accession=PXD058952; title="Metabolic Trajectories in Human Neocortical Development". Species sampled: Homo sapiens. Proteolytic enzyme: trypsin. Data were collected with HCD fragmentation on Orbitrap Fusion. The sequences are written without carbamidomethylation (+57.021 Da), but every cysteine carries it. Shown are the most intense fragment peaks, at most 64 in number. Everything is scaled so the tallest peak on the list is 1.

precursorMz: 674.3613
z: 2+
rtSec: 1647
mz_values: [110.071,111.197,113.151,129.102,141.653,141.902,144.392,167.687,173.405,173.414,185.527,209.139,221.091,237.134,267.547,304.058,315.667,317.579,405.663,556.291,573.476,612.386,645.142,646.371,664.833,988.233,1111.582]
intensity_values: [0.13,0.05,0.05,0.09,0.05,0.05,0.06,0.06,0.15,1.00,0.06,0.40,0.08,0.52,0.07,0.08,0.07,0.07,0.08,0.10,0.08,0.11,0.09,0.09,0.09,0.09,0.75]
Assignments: 1111.582 (y11) | 556.291 (y11++) | 237.134 (b2) | 129.102 (y1-H2O) | 209.139 (a2) | 110.071 (imm H)
Assignment: HVPGGGNVQIQNK
Reliability: 0.40
Measured neutral mass: 1346.708 Da